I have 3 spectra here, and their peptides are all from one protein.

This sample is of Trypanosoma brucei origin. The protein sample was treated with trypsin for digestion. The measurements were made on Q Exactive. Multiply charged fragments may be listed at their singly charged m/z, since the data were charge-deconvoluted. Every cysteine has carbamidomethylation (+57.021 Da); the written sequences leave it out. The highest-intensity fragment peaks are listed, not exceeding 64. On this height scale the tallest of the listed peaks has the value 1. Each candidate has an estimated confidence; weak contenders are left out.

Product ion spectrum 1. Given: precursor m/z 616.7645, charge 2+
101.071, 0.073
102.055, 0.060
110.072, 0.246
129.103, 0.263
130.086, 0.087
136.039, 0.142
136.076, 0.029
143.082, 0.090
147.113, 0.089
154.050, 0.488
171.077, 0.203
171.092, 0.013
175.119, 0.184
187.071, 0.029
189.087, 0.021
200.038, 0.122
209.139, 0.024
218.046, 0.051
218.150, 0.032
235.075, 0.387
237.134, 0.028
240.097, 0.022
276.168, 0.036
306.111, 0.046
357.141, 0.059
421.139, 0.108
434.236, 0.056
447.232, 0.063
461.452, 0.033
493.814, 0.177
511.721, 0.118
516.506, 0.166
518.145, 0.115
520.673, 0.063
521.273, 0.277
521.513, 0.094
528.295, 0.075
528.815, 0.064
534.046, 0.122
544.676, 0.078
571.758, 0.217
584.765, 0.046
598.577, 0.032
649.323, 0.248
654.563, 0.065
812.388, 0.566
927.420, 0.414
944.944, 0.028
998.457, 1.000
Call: SM(+15.99)ADYQSSATR
Match confidence: 99%
Labelled peaks: 998.457 = y9, 812.388 = y7, 927.420 = y8, 235.075 = b2, 521.273 = y5, 649.323 = y6, 171.077 = b2-CH4SO, 175.119 = y1, 421.139 = b4, 101.071 = Imm-Q, 357.141 = b4-CH4SO, 434.236 = y4, 306.111 = b3, 584.765 = p-CH4SO 2+, 276.168 = y2, 136.076 = Imm-Y, 187.071 = int(AD)

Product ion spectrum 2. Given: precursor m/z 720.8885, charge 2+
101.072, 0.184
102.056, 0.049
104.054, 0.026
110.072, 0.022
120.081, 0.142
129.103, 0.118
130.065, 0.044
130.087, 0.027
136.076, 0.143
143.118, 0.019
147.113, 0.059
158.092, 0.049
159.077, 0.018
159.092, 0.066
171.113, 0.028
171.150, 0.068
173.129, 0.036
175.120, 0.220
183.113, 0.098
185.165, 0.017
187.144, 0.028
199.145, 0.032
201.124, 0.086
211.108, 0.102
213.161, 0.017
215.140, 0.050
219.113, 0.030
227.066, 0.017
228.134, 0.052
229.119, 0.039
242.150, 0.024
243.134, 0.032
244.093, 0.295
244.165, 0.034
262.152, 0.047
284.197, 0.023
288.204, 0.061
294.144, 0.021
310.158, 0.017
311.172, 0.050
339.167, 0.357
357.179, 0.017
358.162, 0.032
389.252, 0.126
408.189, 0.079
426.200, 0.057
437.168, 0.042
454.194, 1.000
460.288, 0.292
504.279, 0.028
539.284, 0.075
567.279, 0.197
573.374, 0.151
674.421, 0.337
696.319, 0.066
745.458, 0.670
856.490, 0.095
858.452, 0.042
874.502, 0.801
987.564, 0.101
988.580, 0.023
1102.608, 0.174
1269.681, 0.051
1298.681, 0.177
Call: (-17.03)-QVQDLEATIATLR
Match confidence: 99%
Labelled peaks: 454.194 = b4, 874.502 = y8, 745.458 = y7, 339.167 = b3, 674.421 = y6, 244.093 = int(QD), 460.288 = y4, 175.120 = y1, 567.279 = b5, 101.072 = Imm-Q, 1102.608 = y10, 573.374 = y5, 389.252 = y3, 211.108 = b2, 183.113 = a2, 856.490 = y8-H2O, 201.124 = int(DL-CO), 539.284 = a5, 696.319 = b6, 288.204 = y2, 426.200 = a4, 228.134 = int(VQ), 215.140 = int(TI), 311.172 = a3, 158.092 = y1-NH3, 102.056 = Imm-E, 437.168 = b4-NH3, 229.119 = int(DL), 358.162 = int(DLE), 243.134 = int(LE), 187.144 = int(TI-CO), 357.179 = int(QDL)

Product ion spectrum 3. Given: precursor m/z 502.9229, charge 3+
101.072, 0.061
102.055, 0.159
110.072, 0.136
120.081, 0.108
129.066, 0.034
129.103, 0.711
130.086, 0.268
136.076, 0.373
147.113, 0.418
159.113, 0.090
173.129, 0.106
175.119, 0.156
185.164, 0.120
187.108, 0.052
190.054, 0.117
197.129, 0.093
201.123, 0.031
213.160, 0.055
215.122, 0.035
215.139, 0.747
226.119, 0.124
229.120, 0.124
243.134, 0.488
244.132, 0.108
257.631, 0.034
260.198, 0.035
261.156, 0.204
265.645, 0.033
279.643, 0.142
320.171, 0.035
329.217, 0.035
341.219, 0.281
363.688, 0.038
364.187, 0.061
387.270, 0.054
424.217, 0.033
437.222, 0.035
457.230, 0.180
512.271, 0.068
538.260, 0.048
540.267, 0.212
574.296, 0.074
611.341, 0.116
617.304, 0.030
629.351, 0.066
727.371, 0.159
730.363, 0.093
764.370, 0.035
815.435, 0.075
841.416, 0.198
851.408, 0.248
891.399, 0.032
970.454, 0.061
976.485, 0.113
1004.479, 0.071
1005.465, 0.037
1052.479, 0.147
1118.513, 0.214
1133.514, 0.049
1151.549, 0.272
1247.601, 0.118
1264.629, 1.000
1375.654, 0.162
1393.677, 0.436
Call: LELVNREDNYNK
Match confidence: 99%
Labelled peaks: 1264.629 = y10, 215.139 = a2, 129.103 = y1-H2O, 243.134 = b2, 1393.677 = y11, 147.113 = y1, 136.076 = Imm-Y, 1151.549 = y9, 130.086 = y1-NH3, 261.156 = y2, 1375.654 = y11-H2O, 102.055 = Imm-E, 1052.479 = y8, 185.164 = int(LV-CO), 1247.601 = y10-NH3, 244.132 = y2-NH3, 213.160 = int(LV), 538.260 = y4, 424.217 = y3

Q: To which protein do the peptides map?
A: Protein FAM184A/B N-terminal domain-containing protein (Tb09.211.1230, Q38E32).

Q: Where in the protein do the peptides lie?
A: SMADYQSSATR (389-399), QVQDLEATIATLR (730-742), LELVNREDNYNK (954-965).

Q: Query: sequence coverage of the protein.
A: They account for 36 of the protein's 985 residues (4%).